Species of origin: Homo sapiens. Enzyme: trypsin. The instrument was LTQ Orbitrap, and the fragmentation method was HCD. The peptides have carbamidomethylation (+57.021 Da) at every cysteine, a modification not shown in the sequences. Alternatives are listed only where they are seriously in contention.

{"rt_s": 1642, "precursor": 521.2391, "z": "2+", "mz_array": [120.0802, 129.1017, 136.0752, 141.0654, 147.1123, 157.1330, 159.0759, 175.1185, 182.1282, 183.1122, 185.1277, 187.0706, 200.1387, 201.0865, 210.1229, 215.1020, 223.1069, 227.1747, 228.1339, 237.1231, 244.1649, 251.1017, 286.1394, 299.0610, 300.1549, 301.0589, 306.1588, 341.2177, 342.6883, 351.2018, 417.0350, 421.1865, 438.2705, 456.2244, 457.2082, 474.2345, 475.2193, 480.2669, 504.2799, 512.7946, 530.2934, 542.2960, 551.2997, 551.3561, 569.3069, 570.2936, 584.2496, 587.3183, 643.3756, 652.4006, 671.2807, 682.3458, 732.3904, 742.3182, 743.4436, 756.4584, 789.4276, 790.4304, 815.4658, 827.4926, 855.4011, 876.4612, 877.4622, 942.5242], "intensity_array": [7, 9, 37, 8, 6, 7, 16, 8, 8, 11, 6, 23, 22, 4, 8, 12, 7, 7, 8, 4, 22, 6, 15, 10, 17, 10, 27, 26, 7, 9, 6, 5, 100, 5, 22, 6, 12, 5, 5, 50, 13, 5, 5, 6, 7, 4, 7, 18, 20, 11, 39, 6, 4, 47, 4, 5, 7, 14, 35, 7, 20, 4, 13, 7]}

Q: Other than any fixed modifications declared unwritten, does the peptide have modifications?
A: No modifications to list.

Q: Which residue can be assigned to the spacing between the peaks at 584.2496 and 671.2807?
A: The match is serine (S): gap 87.0311, residue mass 87.0320.

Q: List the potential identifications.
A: GELASYDMR [confident]

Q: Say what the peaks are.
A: y1 +R = 175.1185, y2 +M = 306.1588, y3 +D = 421.1865, y4 +Y = 584.2496, y5 +S = 671.2807, y6 +A = 742.3182, y7 +L = 855.4011, b2 +GE = 187.0706, b3 +L = 300.1549, a2 = 159.0759, immonium Y = 136.0752